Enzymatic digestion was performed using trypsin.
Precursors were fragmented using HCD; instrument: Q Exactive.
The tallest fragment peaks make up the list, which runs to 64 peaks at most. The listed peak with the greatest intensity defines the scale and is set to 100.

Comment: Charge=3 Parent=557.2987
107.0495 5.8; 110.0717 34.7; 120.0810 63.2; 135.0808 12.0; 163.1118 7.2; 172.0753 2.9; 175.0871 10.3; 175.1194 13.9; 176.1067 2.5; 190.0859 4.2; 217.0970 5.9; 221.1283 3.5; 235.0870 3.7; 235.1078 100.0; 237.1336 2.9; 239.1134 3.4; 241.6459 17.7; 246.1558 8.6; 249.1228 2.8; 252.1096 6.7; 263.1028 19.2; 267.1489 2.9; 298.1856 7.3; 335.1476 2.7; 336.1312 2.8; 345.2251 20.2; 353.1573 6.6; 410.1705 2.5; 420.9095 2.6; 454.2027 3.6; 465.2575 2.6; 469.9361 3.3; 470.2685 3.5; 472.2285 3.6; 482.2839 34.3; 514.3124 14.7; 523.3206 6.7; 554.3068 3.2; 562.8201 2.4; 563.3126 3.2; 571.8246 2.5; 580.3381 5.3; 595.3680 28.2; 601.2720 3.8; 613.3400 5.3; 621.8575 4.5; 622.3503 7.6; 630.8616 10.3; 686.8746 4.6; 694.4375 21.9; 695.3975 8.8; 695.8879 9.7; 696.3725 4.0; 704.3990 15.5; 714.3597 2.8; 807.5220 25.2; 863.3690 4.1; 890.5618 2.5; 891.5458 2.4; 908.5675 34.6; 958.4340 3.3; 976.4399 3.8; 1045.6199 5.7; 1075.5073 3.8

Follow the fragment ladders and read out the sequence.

The neutral mass calculated from the precursor m/z 557.2987 and charge 3+ is 1668.874 Da.

In the y series, reading runs from the C-terminus and begins at water plus a proton (19.018):
y1 175.1194: +156.1016 = R
y2 246.1558: +71.0364 = A
y3 345.2251: +99.0693 = V
y4 482.2839: +137.0588 = H
y5 595.3680: +113.0841 = L/I
y6 694.4375: +99.0695 = V
y7 807.5220: +113.0845 = L/I
y8 908.5675: +101.0455 = T
y9 1045.6199: +137.0524 = H
Step from the last y ion to MH+: 624.26 = residues left unassigned

b series read N-terminus first; origin at a proton (1.007):
b2 263.1028: +262.0955 = a gap that could be D + F, or M + M
b3 410.1705: +147.0677 = F
b 863.3690: +453.1985 = residues left unassigned

From b 410.1705, y 1045.6199 and the neutral mass: 215.10 = a gap that could be N + T, or Q + S

These steps get as far as <gap 262.0955>F<gap 215.10>HTLVLHVAR, leaving the gaps open. Read L as L or I.

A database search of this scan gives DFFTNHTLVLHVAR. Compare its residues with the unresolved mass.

262.0955 = DF (calculated 262.095)
215.10 = TN (calculated 215.091)
Calculated mass 1668.874 Da; observed 1668.874 Da.

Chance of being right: 0.99
Matched peaks:
* 110.0717 = imm. H
* 120.0810 = imm. F
* 175.1194 = y1
* 221.1283 = int(FT-28)
* 235.1078 = a2
* 237.1336 = int(HV)
* 239.1134 = int(HT)
* 241.6459 = y4^2
* 246.1558 = y2
* 249.1228 = int(FT)
* 252.1096 = int(NH)
* 263.1028 = b2
* 298.1856 = y5^2
* 335.1476 = int(TNH-18)
* 345.2251 = y3
* 353.1573 = int(TNH)
* 410.1705 = b3
* 420.9095 = y11^3
* 454.2027 = int(TNHT)
* 465.2575 = y4-17
* 469.9361 = y12^3
* 470.2685 = y12^3 isotope
* 482.2839 = y4
* 514.3124 = y9-18^2
* 523.3206 = y9^2
* 571.8246 = y10-17^2
* 580.3381 = y10^2
* 595.3680 = y5
* 621.8575 = y11-18^2
* 622.3503 = y11-17^2
* 630.8616 = y11^2
* 694.4375 = y6
* 695.3975 = y12-18^2
* 695.8879 = y12-17^2
* 704.3990 = y12^2
* 807.5220 = y7
* 863.3690 = b7
* 890.5618 = y8-18
* 891.5458 = y8-17
* 908.5675 = y8
* 958.4340 = b8-18
* 1045.6199 = y9